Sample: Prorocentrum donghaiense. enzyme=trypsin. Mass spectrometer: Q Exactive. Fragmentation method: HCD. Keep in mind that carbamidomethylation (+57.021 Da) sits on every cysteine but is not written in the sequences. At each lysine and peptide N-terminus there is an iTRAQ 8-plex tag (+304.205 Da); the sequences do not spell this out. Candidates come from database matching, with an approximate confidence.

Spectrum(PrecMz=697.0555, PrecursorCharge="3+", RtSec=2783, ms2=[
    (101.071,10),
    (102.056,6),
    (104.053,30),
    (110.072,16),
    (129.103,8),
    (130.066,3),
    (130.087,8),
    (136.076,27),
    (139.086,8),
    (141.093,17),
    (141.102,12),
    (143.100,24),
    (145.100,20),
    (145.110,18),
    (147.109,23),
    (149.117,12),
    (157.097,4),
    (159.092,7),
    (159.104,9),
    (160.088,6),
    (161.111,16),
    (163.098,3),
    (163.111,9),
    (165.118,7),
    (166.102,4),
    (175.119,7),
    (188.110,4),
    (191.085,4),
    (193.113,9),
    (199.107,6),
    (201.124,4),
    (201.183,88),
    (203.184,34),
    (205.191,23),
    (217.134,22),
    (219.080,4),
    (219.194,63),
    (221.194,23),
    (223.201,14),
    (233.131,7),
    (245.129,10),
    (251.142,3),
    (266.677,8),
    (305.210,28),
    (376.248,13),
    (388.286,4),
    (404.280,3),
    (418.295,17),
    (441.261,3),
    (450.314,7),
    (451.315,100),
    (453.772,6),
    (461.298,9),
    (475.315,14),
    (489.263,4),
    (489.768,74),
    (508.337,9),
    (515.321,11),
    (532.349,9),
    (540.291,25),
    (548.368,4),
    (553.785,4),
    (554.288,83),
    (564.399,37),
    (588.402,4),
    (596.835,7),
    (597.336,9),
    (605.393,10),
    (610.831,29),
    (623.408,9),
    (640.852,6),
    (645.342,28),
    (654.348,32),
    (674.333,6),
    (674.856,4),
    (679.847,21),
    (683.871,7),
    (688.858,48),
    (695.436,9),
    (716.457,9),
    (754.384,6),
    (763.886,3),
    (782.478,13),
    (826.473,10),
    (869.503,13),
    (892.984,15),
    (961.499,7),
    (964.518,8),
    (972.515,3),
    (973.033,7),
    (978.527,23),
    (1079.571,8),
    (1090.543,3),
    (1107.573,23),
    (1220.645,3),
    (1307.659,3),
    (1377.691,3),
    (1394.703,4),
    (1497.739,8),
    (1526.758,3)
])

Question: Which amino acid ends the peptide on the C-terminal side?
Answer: Lysine, i.e. K.

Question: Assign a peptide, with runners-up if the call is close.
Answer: ARPFSDELSSMIK (99%)

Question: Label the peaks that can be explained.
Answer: 102.056: Imm-E; 104.053: Imm-M; 191.085: SM-CO internal; 201.124: LS internal; 217.134: PF-CO internal; 219.080: SM internal; 245.129: PF internal; 266.677: b2²⁺; 305.210: cleaved tag; 376.248: b1; 451.315: y1; 489.768: b6²⁺; 515.321: b2-NH3; 532.349: b2; 554.288: b7²⁺; 564.399: y2; 610.831: b8²⁺; 645.342: b9-H2O²⁺; 654.348: b9²⁺; 688.858: b10-H2O²⁺; 695.436: y3; 754.384: b11-H2O²⁺; 782.478: y4; 869.503: y5; 961.499: b6-NH3; 978.527: b6; 1079.571: a7; 1090.543: b7-NH3; 1107.573: b7; 1220.645: b8; 1377.691: b10-NH3; 1394.703: b10

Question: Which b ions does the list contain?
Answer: b1, b2, b6, b7, b8, b9 and b10.

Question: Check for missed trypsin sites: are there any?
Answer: No, none.

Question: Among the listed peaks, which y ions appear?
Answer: y1, y2, y3, y4 and y5.

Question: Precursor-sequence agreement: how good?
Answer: Error in ppm: -2.5 (calculated m/z 697.0572).